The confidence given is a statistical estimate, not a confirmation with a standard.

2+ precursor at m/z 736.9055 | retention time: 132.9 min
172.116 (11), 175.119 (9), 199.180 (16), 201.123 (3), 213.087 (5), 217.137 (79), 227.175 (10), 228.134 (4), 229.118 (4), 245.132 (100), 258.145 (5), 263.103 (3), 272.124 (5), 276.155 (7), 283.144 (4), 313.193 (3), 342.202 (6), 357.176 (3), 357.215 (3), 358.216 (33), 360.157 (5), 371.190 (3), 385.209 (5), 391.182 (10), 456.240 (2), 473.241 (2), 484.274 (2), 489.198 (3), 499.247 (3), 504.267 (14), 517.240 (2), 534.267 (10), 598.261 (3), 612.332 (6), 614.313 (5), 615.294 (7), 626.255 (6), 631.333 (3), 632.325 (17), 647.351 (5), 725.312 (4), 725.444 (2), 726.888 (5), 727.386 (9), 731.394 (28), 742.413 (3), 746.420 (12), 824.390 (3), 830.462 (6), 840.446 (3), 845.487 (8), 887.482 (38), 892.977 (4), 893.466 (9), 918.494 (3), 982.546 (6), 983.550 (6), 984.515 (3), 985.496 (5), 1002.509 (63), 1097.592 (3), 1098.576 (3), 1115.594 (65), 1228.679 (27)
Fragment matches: 276.155: y2, 391.182: y3, 504.267: y4, 632.325: y5, 731.394: y6, 830.462: y7, 887.482: y8, 1002.509: y9, 1115.594: y10, 1228.679: y11, 245.132: b2, 358.216: b3, 742.413: b7, 258.145: y2-H2O, 614.313: y5-H2O, 615.294: y5-NH3, 1097.592: y10-H2O, 1098.576: y10-NH3, 217.137: a2, 199.180: LI-CO internal, 201.123: LD-CO internal, 227.175: LI internal, 228.134: VQ internal, 229.118: LD internal, 272.124: DGV internal, 342.202: ILD internal, 357.176: QLD internal, 371.190: DGVV internal, 385.209: LDGV internal
Candidates, best first: {"MLILDGVVQLDEK": 0.99}
Mods: none; Chemical formula: C65H113N15O21S; Calculated monoisotopic mass: 1471.7956 Da; Explained intensity: 77%; Bond coverage: 10 of 12; Order taken from the database: M1-L2, E12-K13

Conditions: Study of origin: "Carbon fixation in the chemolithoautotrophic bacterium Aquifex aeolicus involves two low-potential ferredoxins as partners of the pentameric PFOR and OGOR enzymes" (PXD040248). The biological source of the sample is Aquifex aeolicus. Experimental condition: strain: VF5; material: cells; medium: SME mineral medium with thiosulfate under H2/CO2; time: late exponential phase; extract: total protein extract (5% SDS), S-Trap digestion. Digestion was done with trypsin. Instrument: Q Exactive, HCD.